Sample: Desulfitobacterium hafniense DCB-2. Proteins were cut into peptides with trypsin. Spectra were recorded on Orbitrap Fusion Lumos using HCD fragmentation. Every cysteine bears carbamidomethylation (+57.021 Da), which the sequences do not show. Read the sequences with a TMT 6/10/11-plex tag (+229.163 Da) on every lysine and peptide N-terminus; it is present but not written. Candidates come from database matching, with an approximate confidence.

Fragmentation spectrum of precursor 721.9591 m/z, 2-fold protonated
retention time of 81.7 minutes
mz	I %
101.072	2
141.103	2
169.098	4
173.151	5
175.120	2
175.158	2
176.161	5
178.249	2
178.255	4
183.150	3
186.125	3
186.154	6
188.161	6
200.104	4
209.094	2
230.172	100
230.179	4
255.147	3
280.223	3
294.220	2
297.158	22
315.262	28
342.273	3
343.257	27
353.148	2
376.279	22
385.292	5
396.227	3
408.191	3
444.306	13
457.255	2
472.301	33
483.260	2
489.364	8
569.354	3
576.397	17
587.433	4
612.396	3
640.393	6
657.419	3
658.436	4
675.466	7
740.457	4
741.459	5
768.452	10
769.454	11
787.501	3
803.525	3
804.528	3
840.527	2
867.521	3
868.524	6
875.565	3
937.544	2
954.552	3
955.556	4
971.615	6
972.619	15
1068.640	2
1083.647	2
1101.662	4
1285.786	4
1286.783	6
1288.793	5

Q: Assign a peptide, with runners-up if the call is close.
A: IEPAQVSIK
Estimated probability: 99%

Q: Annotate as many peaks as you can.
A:
* 376.279 = y1
* 489.364 = y2
* 576.397 = y3
* 675.466 = y4
* 803.525 = y5
* 971.615 = y7
* 343.257 = b1
* 472.301 = b2
* 569.354 = b3
* 640.393 = b4
* 768.452 = b5
* 867.521 = b6
* 954.552 = b7
* 658.436 = y4-NH3
* 315.262 = a1
* 444.306 = a2
* 612.396 = a4
* 740.457 = a5
* 297.158 = internal PAQ
* 396.227 = internal PAQV
* 483.260 = internal PAQVS
* 101.072 = imm Q
* 230.172 = tag ion